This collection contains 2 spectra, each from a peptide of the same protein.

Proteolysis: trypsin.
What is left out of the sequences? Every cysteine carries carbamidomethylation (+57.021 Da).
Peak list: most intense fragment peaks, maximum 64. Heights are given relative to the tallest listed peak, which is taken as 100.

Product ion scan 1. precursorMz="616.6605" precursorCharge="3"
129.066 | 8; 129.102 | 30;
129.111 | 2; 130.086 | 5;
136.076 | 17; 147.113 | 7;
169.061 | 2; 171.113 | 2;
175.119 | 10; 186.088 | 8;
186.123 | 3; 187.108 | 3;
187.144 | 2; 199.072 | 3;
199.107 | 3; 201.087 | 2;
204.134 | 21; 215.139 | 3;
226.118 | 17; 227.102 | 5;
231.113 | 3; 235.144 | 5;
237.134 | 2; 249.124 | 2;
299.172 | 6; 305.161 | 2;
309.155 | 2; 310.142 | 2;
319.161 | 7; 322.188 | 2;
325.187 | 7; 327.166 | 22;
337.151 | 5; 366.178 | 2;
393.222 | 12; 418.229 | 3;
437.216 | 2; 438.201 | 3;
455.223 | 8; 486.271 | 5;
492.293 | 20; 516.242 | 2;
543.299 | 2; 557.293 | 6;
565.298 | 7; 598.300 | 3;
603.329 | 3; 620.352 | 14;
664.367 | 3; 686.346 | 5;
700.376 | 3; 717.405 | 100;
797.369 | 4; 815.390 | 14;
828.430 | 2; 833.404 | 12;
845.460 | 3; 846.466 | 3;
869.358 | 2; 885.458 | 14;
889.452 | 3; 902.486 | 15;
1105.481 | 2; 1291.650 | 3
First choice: EFKVEAEIGQPQVAFR (confidence 99%)
Marked peaks: IG internal 171.113, y1 175.119, GQ internal 186.088, EA internal 201.087, QP internal 226.118, a2 249.124, IGQ internal 299.172, y2-NH3 305.161, y2 322.188, PQV internal 325.187, y3 393.222, b4-H2O 486.271, y4 492.293, y5-NH3 603.329, y5 620.352, b6-H2O 686.346, y6-NH3 700.376, y6 717.405, b7-H2O 815.390, y7-NH3 828.430, b7 833.404, y7 845.460, y7 isotope 846.466, y8-NH3 885.458, y8 902.486

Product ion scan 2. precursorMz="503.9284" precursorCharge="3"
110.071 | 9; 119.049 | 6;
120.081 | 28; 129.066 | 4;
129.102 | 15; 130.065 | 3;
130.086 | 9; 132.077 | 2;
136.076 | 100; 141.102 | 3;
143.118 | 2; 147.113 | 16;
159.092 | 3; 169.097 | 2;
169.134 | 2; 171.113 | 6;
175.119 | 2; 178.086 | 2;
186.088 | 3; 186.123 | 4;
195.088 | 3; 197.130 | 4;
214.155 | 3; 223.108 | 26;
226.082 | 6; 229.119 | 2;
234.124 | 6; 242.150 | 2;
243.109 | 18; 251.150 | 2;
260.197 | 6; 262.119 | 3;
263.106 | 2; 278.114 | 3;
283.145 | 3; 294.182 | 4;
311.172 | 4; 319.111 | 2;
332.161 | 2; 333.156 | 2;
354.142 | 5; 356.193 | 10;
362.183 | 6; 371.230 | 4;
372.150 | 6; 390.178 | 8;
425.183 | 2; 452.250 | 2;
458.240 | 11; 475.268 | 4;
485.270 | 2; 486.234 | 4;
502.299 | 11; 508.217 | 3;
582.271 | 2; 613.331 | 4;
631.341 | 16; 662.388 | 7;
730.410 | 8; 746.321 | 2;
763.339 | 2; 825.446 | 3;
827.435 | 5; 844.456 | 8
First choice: IGANFYNVENQIK (confidence 99%)
Marked peaks: immonium F 120.081, GA internal 129.066, y1-H2O 129.102, y1-NH3 130.086, immonium Y 136.076, a2 143.118, y1 147.113, b2 171.113, AN internal 186.088, a3 214.155, VE internal 229.119, NF-CO internal 234.124, b3 242.150, NQ internal 243.109, y2 260.197, NF internal 262.119, YN internal 278.114, ANF internal 333.156, ENQ-H2O internal 354.142, b4 356.193, y3-NH3 371.230, ENQ internal 372.150, GANF internal 390.178, NFY internal 425.183, y4-NH3 485.270, b5-NH3 486.234, y4 502.299, y5-H2O 613.331, y5 631.341, y6 730.410, b7-NH3 763.339, y7 844.456

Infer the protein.
Elongation factor G (fusA, P56002, Helicobacter pylori).

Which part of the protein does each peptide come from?
IGANFYNVENQIK (140-152), EFKVEAEIGQPQVAFR (468-483).

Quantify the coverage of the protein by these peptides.
They cover 29 of 692 residues (4%).